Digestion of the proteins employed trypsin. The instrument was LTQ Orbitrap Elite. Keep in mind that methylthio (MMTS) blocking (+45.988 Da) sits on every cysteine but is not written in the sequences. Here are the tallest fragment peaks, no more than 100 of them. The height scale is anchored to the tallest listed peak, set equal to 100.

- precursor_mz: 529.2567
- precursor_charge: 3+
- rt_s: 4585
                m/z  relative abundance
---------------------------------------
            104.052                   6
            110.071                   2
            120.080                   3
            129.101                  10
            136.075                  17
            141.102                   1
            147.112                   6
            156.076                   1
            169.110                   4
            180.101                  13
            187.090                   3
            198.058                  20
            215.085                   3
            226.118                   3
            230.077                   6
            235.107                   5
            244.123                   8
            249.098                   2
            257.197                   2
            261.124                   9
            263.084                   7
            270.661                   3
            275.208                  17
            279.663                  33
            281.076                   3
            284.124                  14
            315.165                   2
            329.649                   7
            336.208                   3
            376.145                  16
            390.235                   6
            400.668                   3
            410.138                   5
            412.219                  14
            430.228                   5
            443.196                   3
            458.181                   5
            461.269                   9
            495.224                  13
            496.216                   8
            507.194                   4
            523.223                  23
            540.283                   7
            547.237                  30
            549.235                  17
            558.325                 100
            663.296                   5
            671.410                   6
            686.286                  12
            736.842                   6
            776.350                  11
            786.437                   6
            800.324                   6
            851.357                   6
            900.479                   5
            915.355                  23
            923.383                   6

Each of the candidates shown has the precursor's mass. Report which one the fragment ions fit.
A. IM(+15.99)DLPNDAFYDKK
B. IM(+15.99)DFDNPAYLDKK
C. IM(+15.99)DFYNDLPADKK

C fits best.

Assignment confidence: 0.99
Peaks accounted for: imm M at 104.05 | imm F at 120.08 | y1-H2O at 129.10 | imm Y at 136.08 | y1 at 147.11 | int(ND) at 230.08 | y2-H2O at 257.20 | b2 at 261.12 | y5-H2O²⁺ at 270.66 | y2 at 275.21 | y5²⁺ at 279.66 | int(PAD) at 284.12 | int(ADK) at 315.17 | y6²⁺ at 336.21 | y3 at 390.24 | int(M(+15.99)DF) at 410.14 | int(PADK) at 412.22 | y4 at 461.27 | a4 at 495.22 | b4 at 523.22 | y5 at 558.33 | y6 at 671.41 | b5 at 686.29 | y12²⁺ at 736.84 | y7 at 786.44 | b6 at 800.32 | b7-CH4SO at 851.36 | y8 at 900.48 | b7 at 915.36